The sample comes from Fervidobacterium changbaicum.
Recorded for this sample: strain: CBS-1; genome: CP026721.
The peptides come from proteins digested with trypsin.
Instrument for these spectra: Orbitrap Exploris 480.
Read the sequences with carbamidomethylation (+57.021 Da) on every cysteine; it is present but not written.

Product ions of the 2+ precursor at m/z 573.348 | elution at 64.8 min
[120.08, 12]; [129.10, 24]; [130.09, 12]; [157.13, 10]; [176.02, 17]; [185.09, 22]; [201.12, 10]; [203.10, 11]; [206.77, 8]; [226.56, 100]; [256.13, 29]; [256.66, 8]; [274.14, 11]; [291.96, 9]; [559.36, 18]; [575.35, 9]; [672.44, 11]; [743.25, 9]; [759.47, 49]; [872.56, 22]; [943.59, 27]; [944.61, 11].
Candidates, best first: {"TTAISITIAVR": "99%"}
Monoisotopic mass: 1144.6816 Da | Explained intensity: 48% | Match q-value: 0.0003 | Observed mass: 1144.681 Da | Residues the ladder does not order: T7-R11
Assigned peaks:
759.47  y7
256.13  b3-18
943.59  y9
872.56  y8
185.09  b2-18
559.36  y5
274.14  b3
203.10  b2
672.44  y6
201.12  internal-IS